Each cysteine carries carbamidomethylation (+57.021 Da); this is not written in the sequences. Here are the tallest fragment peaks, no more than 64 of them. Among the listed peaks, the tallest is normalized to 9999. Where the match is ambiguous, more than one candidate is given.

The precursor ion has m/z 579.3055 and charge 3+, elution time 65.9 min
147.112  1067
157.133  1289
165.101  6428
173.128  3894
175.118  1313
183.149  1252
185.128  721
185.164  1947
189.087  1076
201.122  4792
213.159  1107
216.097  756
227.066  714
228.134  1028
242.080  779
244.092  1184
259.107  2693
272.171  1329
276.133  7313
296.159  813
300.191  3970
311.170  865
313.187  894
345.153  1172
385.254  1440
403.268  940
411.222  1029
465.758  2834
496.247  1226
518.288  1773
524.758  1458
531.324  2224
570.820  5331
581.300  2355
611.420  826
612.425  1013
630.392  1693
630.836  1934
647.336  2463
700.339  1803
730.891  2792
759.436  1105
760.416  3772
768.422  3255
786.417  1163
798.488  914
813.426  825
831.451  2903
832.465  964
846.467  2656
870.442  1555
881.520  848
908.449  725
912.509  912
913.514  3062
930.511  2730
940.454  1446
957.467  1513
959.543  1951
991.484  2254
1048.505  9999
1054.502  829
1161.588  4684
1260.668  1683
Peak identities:
- 147.11: y1
- 157.13: internal AL-CO
- 173.13: internal SI-CO
- 185.13: internal AL
- 185.16: internal IV-CO
- 201.12: internal SI
- 213.16: internal IV
- 216.10: internal QS
- 244.09: internal DQ
- 259.11: b2-NH3
- 276.13: b2
- 300.19: internal SIV
- 345.15: b3-H2O
- 385.25: y3-H2O
- 403.27: y3
- 496.25: y8 2+
- 518.29: y4
- 524.76: y9 2+
- 581.30: y10 2+
- 630.84: y11 2+
- 647.34: y5
- 730.89: y13 2+
- 760.42: y6
- 786.42: y14-NH3 2+
- 831.45: y7
- 991.48: y8
- 1048.51: y9
- 1161.59: y10
- 1260.67: y11
First choice: FQSIVIGCALEDQKK, 0.99
Modifications: only the fixed ones
Molecular formula: C76H126N20O24S
Explained intensity: 56%
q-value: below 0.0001
Protein's organism: Homo sapiens
Order not shown by the fragments: F1-Q2, S3-I4, Q13-K14

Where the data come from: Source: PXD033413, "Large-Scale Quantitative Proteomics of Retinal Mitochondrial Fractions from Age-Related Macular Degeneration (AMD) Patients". Derived from Homo sapiens. Experimental condition: material: retinal pigment epithelium, organelle-enriched fraction; clinical group: early AMD (Minnesota Grading System stage 2). Proteolysis was carried out with trypsin. The measurements were made on Orbitrap Fusion Lumos.